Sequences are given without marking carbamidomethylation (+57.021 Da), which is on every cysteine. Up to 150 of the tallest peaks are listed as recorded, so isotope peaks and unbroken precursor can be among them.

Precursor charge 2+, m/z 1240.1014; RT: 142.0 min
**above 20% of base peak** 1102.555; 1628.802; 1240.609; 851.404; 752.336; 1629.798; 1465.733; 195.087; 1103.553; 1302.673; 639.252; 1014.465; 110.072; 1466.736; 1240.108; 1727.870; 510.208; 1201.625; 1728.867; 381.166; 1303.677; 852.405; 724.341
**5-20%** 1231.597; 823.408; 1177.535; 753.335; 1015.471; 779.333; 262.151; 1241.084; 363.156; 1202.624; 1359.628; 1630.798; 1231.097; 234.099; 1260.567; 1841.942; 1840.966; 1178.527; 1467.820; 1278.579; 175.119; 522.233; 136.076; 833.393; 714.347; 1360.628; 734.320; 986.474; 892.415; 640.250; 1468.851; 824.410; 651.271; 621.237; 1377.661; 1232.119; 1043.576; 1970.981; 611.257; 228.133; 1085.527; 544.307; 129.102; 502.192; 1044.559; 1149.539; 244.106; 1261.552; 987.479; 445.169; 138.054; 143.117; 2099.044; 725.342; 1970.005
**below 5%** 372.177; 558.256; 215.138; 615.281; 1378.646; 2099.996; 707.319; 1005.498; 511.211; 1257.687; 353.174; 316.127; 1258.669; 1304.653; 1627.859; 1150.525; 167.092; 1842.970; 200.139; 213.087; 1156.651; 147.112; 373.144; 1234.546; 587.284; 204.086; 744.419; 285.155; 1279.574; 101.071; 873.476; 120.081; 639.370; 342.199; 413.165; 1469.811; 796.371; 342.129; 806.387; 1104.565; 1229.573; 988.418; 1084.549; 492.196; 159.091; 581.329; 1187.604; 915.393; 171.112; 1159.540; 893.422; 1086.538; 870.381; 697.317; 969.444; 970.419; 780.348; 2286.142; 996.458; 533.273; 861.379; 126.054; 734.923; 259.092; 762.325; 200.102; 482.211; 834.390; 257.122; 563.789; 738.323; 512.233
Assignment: HGWEELVYYTVPLIQEMESR (high)
Chemical formula: C113H167N27O34S | Mass error: -0.3 ppm | Matched intensity: 82% | Bonds covered: 17 of 19 | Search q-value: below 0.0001 | From protein: Protein NipSnap homolog 2 (Nipsnap2, O55126) | Protein positions: 251-270 | Protein's organism: Mus musculus | Order not shown by the fragments: H1-G2, M17-E18
Matched peaks: imm. Q at 101.07, imm. H at 110.07, imm. Y at 136.08, imm. W at 159.09, a(2) at 167.09, y(1) at 175.12, b(2) at 195.09, GW internal at 244.11, EE internal at 259.09, y(2) at 262.15, WE internal at 316.13, a(3) at 353.17, b(3)-H2O at 363.16, EEL internal at 372.18, b(3) at 381.17, WEE internal at 445.17, a(4) at 482.21, b(4)-H2O at 492.20, GWEE internal at 502.19, b(4) at 510.21, b(4) isotope at 511.21, y(4) at 522.23, WEEL internal at 558.26, PLIQE internal at 581.33, a(5) at 611.26, b(5)-H2O at 621.24, b(5) at 639.25, b(5) isotope at 640.25, y(5) at 651.27, a(6) at 724.34, a(6) isotope at 725.34, b(6)-H2O at 734.32, b(6) at 752.34, b(6) isotope at 753.34, y(6) at 779.33, y(13)-NH3 2+ at 806.39, a(7) at 823.41, a(7) isotope at 824.41, b(7)-H2O at 833.39, b(7)-H2O isotope at 834.39, b(7) at 851.40, b(7) isotope at 852.41, y(7) at 892.42, y(7) isotope at 893.42, a(8) at 986.47, a(8) isotope at 987.48, b(8)-H2O at 996.46, y(8) at 1005.50, b(8) at 1014.47, b(8) isotope at 1015.47, y(9)-H2O at 1084.55, y(9)-NH3 at 1085.53, y(9)-NH3 isotope at 1086.54, y(9) at 1102.56, y(9) isotope at 1103.55, y(9) 2nd isotope at 1104.57, a(9) at 1149.54, b(9) at 1177.54, y(10) at 1201.63, y(10) isotope at 1202.62, precursor-H2O 2+ at 1231.10, precursor-NH3 2+ at 1231.60, precursor 2+ at 1240.11, precursor 2+ isotope at 1240.61, b(10)-H2O at 1260.57, b(10) at 1278.58, b(10) isotope at 1279.57, y(11) at 1302.67, y(11) isotope at 1303.68, b(11)-H2O at 1359.63, b(11)-H2O isotope at 1360.63, b(11) at 1377.66, y(12) at 1465.73, y(12) isotope at 1466.74, y(13) at 1628.80, y(13) isotope at 1629.80, y(13) 2nd isotope at 1630.80, y(14) at 1727.87, y(14) isotope at 1728.87, y(15) at 1840.97, y(16) at 1970.01, y(17) at 2099.04

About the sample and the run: Source organism: Mus musculus. Experimental condition: genotype: wild type; material: heart; extract: integral membrane fraction (carbonate-extracted); time: adult. The peptides come from proteins digested with trypsin.